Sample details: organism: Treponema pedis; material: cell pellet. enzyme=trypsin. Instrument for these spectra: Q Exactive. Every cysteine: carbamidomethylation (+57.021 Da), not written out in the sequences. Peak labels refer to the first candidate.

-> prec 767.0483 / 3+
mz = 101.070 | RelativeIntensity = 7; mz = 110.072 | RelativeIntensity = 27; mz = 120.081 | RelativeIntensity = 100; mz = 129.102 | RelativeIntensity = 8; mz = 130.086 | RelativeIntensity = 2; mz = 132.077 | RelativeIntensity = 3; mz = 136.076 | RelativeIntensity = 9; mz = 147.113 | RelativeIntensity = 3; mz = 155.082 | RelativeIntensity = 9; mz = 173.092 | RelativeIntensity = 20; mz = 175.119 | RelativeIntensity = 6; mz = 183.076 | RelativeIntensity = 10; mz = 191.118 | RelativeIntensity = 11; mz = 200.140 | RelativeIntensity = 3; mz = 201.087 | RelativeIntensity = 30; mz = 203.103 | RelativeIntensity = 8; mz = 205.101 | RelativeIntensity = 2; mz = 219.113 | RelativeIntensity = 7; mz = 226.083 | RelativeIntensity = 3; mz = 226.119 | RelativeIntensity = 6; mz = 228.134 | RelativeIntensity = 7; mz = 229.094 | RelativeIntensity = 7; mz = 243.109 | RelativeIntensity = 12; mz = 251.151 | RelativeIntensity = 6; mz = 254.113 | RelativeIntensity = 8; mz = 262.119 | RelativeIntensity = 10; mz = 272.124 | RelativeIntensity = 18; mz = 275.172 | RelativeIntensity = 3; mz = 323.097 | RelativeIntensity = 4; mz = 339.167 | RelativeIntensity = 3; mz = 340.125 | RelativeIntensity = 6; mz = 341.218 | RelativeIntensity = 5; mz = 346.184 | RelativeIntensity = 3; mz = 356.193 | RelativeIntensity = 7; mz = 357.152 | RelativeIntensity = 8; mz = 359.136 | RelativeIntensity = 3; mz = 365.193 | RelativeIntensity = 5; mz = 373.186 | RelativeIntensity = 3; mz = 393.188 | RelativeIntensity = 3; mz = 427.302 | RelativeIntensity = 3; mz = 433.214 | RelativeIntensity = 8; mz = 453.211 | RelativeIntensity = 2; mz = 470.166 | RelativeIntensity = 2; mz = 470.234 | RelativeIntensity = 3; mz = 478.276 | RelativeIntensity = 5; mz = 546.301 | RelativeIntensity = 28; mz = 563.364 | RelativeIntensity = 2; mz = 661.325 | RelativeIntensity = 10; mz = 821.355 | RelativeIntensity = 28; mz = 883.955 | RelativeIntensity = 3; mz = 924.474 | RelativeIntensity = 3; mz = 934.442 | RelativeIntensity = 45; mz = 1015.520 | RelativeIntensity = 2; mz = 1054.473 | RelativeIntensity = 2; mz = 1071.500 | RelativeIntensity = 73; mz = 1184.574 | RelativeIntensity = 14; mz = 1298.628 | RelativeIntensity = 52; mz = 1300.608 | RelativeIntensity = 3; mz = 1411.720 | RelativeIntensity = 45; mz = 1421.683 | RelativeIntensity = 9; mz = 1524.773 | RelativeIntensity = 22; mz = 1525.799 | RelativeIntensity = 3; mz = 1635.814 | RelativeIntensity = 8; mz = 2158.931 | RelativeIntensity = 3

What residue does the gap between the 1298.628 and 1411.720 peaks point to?
The separation is 113.092, consistent with leucine or isoleucine (L/I) at residue mass 113.084.

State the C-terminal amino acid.
Arginine, R.

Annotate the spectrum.
y_1+ (175.119), y_3+ (346.184), y_4+ (433.214), y_5+ (546.301), y_6+ (661.325), y_7+ (821.355), y_8+ (934.442), y_9+ (1071.500), y_10+ (1184.574), y_11+ (1298.628), y_12+ (1411.720), y_15++ (883.955), b_2+ (201.087), b_3+ (272.124), y_9-NH3+ (1054.473), y_14-NH3+ (1635.814), b_2-H2O+ (183.076), b_3-H2O+ (254.113), a_2+ (173.092), AF-CO internal (191.118), IN-CO internal (200.140), AF internal (219.113), IN internal (228.134), NN internal (229.094), NQ internal (243.109), LH internal (251.151), FN internal (262.119), IIN internal (341.218), NQI internal (356.193), NNQ internal (357.152), NLH internal (365.193), NNQI internal (470.234), INLH internal (478.276), Q immonium (101.070), H immonium (110.072), F immonium (120.081)

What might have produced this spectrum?
EAAFNNQIINLHLCDLSGNR
Confidence: firm